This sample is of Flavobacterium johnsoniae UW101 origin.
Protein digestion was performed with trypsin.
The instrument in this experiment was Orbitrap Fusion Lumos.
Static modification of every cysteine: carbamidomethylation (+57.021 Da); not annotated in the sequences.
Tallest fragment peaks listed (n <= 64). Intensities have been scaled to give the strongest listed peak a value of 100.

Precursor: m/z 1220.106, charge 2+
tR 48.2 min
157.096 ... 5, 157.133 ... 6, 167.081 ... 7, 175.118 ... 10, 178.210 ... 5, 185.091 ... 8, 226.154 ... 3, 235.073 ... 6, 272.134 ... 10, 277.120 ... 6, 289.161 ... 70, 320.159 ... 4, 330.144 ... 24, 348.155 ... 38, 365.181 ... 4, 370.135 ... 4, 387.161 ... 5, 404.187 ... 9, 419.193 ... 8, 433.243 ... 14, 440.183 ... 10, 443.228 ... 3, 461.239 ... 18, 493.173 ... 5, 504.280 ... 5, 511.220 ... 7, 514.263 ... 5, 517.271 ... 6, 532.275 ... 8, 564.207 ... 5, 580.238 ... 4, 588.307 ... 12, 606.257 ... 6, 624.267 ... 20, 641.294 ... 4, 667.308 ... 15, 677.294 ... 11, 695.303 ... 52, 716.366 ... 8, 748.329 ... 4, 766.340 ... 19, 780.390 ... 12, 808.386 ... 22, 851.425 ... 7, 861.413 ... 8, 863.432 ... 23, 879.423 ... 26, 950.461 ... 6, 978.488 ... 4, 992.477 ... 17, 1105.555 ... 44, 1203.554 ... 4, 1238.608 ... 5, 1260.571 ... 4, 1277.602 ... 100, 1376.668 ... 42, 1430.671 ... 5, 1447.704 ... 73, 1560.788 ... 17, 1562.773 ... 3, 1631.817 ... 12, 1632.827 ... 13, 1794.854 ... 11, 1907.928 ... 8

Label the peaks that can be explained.
* 175.118 = y1 +R
* 289.161 = y2 +N
* 404.187 = y3 +D
* 517.271 = y4 +I
* 588.307 = y5 +A
* 716.366 = y6 +Q
* 863.432 = y7 +F
* 992.477 = y8 +E
* 1105.555 = y9 +I
* 1277.602 = y11 +GD
* 1376.668 = y12 +V
* 1447.704 = y13 +A
* 1560.788 = y14 +I
* 1631.817 = y15 +A
* 1794.854 = y16 +M[Dioxidation]
* 1907.928 = y17 +L
* 532.275 = b5
* 808.386 = b7 +LM[Dioxidation]
* 879.423 = b8 +A
* 272.134 = y2-NH3
* 387.161 = y3-NH3
* 1203.554 = y10-NH3
* 1260.571 = y11-NH3
* 1430.671 = y13-NH3
* 514.263 = b5-H2O
* 861.413 = b8-H2O
* 157.133 = a2
* 504.280 = a5
* 780.390 = a7
* 851.425 = a8
* 157.096 = internal-VG
* 167.081 = internal-PS-H2O
* 185.091 = internal-PS
* 235.073 = internal-M[Dioxidation]A
* 277.120 = internal-LM[Dioxidation]
* 330.144 = internal-PSY-H2O
* 348.155 = internal-PSY
* 419.193 = internal-M[Dioxidation]AIA
* 440.183 = internal-YLM[Dioxidation]
* 461.239 = internal-IPSY
* 511.220 = internal-YLM[Dioxidation]A
* 624.267 = internal-PSYLM[Dioxidation]
* 695.303 = internal-PSYLM[Dioxidation]A
* 1632.827 = y15 iso1

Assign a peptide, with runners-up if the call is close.
AIPSYLM[Dioxidation]AIAVGDIEFQAIDNR
Certainty: high
Not ruled out: none in contention

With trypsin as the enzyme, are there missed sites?
There are none.

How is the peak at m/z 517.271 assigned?
You are looking at y4 at m/z 517.271, which corresponds to the last 4 residues (IDNR), charge 1+.

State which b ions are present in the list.
b5, b7 and b8.

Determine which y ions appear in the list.
y1, y2, y3, y4, y5, y6, y7, y8, y9, y11, y12, y13, y14, y15, y16 and y17.